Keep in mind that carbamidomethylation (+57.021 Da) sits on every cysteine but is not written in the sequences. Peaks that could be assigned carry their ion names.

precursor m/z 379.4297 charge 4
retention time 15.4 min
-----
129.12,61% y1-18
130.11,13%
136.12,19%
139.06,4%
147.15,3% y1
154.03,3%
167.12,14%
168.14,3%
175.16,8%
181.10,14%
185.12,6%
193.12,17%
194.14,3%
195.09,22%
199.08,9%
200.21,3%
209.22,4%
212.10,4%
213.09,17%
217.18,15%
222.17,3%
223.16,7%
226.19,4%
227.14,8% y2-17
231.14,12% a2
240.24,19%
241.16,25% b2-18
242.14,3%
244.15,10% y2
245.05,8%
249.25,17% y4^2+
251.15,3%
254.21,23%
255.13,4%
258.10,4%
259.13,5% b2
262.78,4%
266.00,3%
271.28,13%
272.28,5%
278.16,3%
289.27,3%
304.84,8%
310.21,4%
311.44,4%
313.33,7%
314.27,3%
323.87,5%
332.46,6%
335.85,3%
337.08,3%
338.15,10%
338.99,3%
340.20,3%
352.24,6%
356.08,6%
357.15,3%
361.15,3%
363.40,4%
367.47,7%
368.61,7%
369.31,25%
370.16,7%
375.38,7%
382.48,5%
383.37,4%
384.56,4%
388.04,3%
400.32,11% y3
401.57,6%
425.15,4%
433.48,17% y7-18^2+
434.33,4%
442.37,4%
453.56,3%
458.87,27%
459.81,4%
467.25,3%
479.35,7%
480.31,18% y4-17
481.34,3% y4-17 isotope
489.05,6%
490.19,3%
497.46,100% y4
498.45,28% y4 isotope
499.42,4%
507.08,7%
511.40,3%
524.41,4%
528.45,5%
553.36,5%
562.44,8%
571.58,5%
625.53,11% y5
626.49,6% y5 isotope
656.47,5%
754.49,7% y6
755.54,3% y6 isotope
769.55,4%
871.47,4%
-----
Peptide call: EEDEEEEKPRPK, probability 99%
Chemical formula: C62H99N17O27
Precursor error: +0.0 ppm
Explained intensity: 38%
Bond coverage: 7 of 11
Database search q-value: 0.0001
Protein: Troponin T, fast skeletal muscle (Tnnt3, Q9QZ47)
Organism: Mus musculus
Measured neutral mass: 1513.690 Da
Order not shown by the fragments: D3-E6

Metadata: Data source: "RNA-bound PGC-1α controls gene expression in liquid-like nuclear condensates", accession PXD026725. The sample analysed here came from Mus musculus. The sample was digested using trypsin. Fragment masses are of low resolution, good to about 0.5 m/z.